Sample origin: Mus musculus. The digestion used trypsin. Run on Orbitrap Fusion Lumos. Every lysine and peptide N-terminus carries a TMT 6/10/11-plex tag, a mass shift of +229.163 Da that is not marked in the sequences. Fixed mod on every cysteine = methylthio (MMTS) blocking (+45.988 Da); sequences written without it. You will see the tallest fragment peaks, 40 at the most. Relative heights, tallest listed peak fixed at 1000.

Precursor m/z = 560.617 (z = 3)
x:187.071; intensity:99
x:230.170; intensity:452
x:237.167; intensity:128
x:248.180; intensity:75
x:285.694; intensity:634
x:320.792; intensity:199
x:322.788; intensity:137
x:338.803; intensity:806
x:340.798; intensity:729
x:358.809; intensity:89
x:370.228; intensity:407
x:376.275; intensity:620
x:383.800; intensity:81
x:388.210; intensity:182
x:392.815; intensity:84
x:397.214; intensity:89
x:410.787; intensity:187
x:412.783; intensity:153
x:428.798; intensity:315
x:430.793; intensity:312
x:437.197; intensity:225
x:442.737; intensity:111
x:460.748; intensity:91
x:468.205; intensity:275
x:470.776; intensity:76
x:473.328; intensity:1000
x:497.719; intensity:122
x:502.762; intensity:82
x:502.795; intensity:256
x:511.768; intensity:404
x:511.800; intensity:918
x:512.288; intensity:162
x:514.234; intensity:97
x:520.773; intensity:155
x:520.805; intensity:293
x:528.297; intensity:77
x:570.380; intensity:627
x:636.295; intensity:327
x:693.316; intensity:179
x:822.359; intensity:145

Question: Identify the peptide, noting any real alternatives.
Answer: GT[+79.9663]PAGEGSGSPPK (very high, 99%)

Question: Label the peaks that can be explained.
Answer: 230.170 = whole tag | 237.167 = y2^2+ | 285.694 = y3^2+ | 370.228 = b2-98 | 376.275 = y1 | 468.205 = b2 | 473.328 = y2 | 570.380 = y3 | 636.295 = b4 | 693.316 = b5 | 822.359 = b6

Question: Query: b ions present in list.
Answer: b2, b4, b5 and b6.

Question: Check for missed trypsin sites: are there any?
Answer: The peptide contains none.